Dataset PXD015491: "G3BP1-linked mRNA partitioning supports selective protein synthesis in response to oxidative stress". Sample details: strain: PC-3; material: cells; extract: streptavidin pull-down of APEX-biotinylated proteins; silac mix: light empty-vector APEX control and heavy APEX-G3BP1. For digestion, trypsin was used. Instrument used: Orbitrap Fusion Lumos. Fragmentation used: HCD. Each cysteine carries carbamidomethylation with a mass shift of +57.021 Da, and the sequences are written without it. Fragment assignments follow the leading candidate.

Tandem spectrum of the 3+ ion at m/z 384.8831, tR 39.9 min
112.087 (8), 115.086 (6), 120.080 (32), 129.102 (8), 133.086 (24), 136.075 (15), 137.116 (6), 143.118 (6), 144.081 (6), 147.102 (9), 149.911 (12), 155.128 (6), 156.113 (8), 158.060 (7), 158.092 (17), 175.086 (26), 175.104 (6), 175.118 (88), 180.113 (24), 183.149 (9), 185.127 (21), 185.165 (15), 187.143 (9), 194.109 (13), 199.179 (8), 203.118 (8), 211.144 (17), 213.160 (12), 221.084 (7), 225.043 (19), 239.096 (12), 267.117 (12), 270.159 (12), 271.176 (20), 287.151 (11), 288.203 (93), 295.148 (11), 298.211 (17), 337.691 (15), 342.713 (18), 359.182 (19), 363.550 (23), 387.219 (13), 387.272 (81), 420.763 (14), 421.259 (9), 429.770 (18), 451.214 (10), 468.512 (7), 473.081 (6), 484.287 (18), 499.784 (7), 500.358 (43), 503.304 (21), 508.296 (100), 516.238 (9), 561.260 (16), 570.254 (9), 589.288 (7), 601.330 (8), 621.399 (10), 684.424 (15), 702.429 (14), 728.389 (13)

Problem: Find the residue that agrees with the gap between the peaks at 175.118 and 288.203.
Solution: A difference of 113.085 is observed; it matches leucine or isoleucine (L/I), residue mass 113.084.

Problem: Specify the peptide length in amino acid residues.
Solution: The peptide is 8 residues long.

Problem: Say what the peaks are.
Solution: 175.118 -> y1+, 288.203 -> y2+, 387.272 -> y3+, 500.358 -> y4+, 702.429 -> y5+, 429.770 -> y6++, 503.304 -> y7++, 451.214 -> b3+, 158.092 -> y1-NH3+, 271.176 -> y2-NH3+, 421.259 -> y6-NH3++, 589.288 -> b4-CH4SO+, 267.117 -> a2+, 363.550 -> precursor-CH4SO+++, 112.087 -> imm. R-NH3, 120.080 -> imm. F

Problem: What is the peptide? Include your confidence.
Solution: M(ox)FRW(ox)LVLR
Match probability: 0.90
Also possible: none found

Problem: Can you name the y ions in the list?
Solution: y1, y2, y3, y4, y5, y6 and y7.

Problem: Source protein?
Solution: Myosin-9 (MYH9, P35579), residues 425 to 432.

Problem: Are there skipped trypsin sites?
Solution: Yes, 1: after R3.

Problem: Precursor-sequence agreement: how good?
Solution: The calculated m/z is 384.8831, so the error is +0.1 ppm.